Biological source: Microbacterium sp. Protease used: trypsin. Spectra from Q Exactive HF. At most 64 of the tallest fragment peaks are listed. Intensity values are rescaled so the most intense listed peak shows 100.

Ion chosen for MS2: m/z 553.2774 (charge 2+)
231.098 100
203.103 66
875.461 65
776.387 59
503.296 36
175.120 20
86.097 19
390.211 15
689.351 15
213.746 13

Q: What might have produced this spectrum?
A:
#1 TEVSADLGTGR, 99%

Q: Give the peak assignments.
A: 175.120 [y1+] | 390.211 [y4+] | 503.296 [y5+] | 689.351 [y7+] | 776.387 [y8+] | 875.461 [y9+] | 231.098 [b2+] | 203.103 [a2+] | 86.097 [imm. L/I]

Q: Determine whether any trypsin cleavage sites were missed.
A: None present.

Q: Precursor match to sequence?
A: That is an error of -0.8 ppm, since the calculated m/z is 553.2778.

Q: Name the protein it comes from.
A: ROK family protein (PWF71_16805, A0AAJ5VAZ8, Microbacterium maritypicum), residues 2 to 12; the same sequence is also encoded elsewhere (other genes: 2).